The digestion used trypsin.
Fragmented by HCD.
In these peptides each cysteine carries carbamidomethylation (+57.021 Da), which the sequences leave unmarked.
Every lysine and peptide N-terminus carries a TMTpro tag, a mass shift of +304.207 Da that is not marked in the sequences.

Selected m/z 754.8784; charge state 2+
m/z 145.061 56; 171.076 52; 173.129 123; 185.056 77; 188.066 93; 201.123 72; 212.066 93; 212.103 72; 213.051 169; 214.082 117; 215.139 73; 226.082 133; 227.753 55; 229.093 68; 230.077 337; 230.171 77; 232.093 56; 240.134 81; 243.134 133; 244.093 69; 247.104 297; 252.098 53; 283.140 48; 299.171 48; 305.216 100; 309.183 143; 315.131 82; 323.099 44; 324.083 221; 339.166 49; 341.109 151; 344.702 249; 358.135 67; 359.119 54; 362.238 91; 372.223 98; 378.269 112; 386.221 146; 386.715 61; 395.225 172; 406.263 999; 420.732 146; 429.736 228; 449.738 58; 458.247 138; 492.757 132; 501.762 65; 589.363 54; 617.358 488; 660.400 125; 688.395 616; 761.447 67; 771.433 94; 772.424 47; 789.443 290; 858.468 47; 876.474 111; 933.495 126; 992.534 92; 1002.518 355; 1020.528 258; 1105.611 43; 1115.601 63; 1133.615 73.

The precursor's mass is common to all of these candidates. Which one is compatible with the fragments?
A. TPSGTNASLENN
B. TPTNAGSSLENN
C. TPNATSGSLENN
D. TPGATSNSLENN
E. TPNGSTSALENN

C.

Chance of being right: 99%
Assigned peaks: 406.26 b1, 688.40 b4, 617.36 b3, 1002.52 b8-H2O, 230.08 y2-NH3, 247.10 y2, 789.44 b5, 1020.53 b8, 243.13 internal LE, 226.08 internal EN-H2O, 933.50 b7, 660.40 a4, 173.13 internal SL-CO, 214.08 internal SGS-H2O, 378.27 a1, 876.47 b6, 305.22 tag ion, 771.43 b5-H2O, 992.53 a8, 215.14 internal LE-CO, 1133.62 b9, 201.12 internal SL, 212.10 internal PN, 244.09 internal EN, 229.09 y2-H2O, 358.14 y3-H2O, 761.45 a5, 1115.60 b9-H2O, 145.06 internal SG, 232.09 internal SGS, 589.36 a3, 359.12 y3-NH3, 283.14 internal PNA, 858.47 b6-H2O, 1105.61 a9